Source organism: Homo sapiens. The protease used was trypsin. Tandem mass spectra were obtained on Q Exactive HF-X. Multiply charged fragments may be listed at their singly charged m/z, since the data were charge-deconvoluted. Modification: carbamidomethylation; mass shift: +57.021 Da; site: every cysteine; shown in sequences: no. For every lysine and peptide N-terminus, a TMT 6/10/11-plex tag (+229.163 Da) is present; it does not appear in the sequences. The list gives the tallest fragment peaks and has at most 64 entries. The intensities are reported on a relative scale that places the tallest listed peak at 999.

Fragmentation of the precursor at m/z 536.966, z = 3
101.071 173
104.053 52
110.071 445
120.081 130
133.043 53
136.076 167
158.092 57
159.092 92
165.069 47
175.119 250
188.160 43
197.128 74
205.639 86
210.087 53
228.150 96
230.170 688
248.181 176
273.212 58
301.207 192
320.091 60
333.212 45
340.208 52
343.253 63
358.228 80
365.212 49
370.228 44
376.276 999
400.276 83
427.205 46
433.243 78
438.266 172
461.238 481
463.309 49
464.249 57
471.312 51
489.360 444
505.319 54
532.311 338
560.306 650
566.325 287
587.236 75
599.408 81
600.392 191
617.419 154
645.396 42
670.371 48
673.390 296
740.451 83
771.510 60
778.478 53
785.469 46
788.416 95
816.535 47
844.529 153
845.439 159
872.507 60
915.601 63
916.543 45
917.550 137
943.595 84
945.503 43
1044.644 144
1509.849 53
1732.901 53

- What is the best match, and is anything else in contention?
  ACVIN(+0.98)GM(+15.99)QLK (confidence 0.99)

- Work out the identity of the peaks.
  m/z 101.071: imm. Q
m/z 104.053: imm. M
m/z 133.043: imm. C(cam)
m/z 230.170: intact tag
m/z 273.212: a1+
m/z 301.207: b1+
m/z 320.091: int(N(+0.98)GM(+15.99))
m/z 376.276: y1+
m/z 433.243: a2+
m/z 461.238: b2+
m/z 489.360: y2+
m/z 532.311: a3+
m/z 560.306: b3+
m/z 599.408: y3-H2O+
m/z 600.392: y3-NH3+
m/z 617.419: y3+
m/z 645.396: a4+
m/z 673.390: b4+
m/z 788.416: b5+
m/z 845.439: b6+
m/z 872.507: y6-CH4SO+